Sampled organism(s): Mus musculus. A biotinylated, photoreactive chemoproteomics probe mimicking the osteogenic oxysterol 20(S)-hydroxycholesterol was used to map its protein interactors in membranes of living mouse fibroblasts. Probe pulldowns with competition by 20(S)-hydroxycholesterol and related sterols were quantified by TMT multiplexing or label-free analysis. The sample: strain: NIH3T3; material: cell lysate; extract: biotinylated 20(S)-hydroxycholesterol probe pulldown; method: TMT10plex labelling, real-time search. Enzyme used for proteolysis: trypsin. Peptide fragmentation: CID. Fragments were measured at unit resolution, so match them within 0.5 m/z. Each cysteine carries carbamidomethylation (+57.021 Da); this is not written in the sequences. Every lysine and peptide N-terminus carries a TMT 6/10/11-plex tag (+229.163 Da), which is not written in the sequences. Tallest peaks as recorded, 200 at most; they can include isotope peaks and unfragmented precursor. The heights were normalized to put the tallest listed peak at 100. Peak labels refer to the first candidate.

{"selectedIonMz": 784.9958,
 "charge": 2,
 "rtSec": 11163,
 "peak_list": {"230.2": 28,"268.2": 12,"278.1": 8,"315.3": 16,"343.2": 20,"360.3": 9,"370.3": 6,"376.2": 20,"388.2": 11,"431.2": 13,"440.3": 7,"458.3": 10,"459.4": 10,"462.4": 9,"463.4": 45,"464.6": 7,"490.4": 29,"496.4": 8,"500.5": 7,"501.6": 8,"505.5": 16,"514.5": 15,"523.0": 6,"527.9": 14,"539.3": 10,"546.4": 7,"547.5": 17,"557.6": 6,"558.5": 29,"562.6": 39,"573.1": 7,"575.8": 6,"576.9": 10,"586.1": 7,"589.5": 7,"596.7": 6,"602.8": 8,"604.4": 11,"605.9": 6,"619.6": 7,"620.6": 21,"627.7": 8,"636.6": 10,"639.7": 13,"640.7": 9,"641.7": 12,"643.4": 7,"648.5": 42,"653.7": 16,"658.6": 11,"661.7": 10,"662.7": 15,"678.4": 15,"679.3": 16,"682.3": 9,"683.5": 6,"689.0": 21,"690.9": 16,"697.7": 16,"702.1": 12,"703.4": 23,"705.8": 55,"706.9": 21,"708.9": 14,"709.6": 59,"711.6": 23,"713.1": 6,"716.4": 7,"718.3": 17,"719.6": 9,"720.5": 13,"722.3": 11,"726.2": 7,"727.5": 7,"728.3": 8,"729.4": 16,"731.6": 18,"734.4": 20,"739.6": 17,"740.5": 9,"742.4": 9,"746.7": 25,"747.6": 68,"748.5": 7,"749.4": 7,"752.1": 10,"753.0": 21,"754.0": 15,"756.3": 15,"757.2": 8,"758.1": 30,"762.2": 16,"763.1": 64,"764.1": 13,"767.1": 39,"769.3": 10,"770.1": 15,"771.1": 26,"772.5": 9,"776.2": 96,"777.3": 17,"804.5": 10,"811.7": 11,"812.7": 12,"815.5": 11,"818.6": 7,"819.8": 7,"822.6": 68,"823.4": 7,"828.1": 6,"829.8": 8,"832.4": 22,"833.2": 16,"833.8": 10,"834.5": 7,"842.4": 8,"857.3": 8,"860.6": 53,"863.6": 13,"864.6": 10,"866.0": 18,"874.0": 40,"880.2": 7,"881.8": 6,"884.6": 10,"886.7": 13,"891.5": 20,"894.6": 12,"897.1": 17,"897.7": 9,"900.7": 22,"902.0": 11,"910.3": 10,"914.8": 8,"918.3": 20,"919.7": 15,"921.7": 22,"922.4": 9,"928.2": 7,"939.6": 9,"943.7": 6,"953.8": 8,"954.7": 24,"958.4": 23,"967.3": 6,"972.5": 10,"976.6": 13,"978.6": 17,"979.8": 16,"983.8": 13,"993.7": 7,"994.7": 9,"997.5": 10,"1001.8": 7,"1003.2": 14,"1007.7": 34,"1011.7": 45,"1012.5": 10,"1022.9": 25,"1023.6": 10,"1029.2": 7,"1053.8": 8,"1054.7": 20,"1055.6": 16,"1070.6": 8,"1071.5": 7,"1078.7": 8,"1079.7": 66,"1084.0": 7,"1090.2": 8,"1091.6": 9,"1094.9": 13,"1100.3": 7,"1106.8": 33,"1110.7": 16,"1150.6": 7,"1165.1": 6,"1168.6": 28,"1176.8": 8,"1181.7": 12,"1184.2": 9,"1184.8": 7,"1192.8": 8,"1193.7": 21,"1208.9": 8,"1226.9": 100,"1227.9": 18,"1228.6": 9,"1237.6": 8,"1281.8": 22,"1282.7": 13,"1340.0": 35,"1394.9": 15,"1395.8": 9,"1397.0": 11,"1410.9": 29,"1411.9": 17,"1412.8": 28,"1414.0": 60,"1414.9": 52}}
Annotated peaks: 463.4: y2 | 562.6: y3 | 709.6: y4 | 822.6: y5 | 921.7: y6 | 1079.7: y8 | 1226.9: y9 | 490.4: b2 | 547.5: b3 | 648.5: b4 | 747.6: b5 | 860.6: b6 | 1007.7: b7 | 1106.8: b8 | 1208.9: y9-H2O | 462.4: a2 | 776.2: prec-H2O^2+ | 748.5: b5 13C | 823.4: y5 13C | 1227.9: y9 13C
Putative IDs: {"IFGTVLFVSK": "confident"}
PTMs: only the fixed ones; Calculated mass: 1567.9743 Da; Mass error: +1.7 ppm; Bond coverage: 8 of 9; Source protein: Oncostatin-M-specific receptor subunit beta (Osmr, O70458); Residues: 223-232; Organism: Mus musculus